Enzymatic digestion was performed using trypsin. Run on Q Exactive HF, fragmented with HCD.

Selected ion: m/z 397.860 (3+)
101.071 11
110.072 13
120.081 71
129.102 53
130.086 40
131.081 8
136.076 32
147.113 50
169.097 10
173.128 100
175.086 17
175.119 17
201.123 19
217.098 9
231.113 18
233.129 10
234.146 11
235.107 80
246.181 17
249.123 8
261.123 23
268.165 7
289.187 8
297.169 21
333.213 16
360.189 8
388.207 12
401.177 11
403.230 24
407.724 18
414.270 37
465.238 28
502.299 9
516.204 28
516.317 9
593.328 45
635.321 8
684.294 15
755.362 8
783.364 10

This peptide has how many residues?
Residue count: 10.

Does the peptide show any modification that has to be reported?
No reportable modification.

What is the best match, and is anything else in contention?
DFDERDPAVK (0.99)

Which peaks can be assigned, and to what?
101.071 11 none
110.072 13 none
120.081 71 immonium F
129.102 53 y1-H2O
130.086 40 y1-NH3
131.081 8 none
136.076 32 none
147.113 50 y1
169.097 10 none
173.128 100 none
175.086 17 none
175.119 17 none
201.123 19 none
217.098 9 none
231.113 18 none
233.129 10 none
234.146 11 none
235.107 80 a2
246.181 17 y2
249.123 8 none
261.123 23 none
268.165 7 internal PAV
289.187 8 none
297.169 21 none
333.213 16 none
360.189 8 none
388.207 12 none
401.177 11 internal DER
403.230 24 none
407.724 18 y7^2+
414.270 37 y4
465.238 28 y8^2+
502.299 9 none
516.204 28 internal DERD
516.317 9 none
593.328 45 none
635.321 8 none
684.294 15 none
755.362 8 none
783.364 10 none

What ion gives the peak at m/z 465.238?
m/z 465.238 is y8^2+: the last 8 residues (DERDPAVK), charge 2+.

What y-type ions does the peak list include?
y1, y2, y4, y7 and y8.

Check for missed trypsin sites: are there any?
The peptide has 1, after R5.